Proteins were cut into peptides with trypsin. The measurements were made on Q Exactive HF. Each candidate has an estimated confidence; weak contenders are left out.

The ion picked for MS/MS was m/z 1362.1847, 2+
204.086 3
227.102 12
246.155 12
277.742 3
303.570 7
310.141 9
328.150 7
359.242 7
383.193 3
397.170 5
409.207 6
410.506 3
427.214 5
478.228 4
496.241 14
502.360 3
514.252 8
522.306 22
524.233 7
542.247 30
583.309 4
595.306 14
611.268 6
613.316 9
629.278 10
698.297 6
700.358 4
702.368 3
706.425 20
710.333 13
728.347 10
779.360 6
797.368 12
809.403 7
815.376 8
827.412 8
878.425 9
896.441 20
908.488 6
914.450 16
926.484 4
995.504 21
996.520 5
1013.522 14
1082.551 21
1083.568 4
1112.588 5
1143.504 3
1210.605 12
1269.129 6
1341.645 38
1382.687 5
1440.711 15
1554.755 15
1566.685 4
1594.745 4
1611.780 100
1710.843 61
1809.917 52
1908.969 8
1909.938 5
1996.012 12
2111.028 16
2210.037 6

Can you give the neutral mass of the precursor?
2722.355 Da, where the mass equals 2 times (m/z − 1.00728).

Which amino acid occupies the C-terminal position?
Arginine, i.e. R.

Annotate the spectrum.
y2 +AR = 246.155, y3 +L = 359.242, y4 +Y = 522.306, y6 +AI = 706.425, y8 +SD = 908.488, y9 +S = 995.504, y10 +S = 1082.551, y11 +Q = 1210.605, y12 +M = 1341.645, y13 +V = 1440.711, y14 +N = 1554.755, y15 +G = 1611.780, y16 +V = 1710.843, y17 +V = 1809.917, y18 +V = 1908.969, y19 +S = 1996.012, y20 +D = 2111.028, y24^2 = 1269.129, b5 = 514.252, b6 +V = 613.316, b7 +D = 728.347, b8 +S = 815.376, b9 +V = 914.450, b10 +V = 1013.522, b11 +V = 1112.588, y15-NH3 = 1594.745, b5-H2O = 496.241, b6-H2O = 595.306, b7-H2O = 710.333, b8-H2O = 797.368, b9-H2O = 896.441, internal PE = 227.102, internal PET-H2O = 310.141, internal PET = 328.150, internal PETVD = 542.247, internal PETVDS = 629.278

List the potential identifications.
VSPETVDSVVVGNVMQSSSDAIYLAR - 99%

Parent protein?
3-ketoacyl-CoA thiolase, mitochondrial (ACAA2, Q3T0R7), residues 46 to 71.

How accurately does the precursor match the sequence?
Calculation gives m/z 1362.1815, hence an error of +2.4 ppm.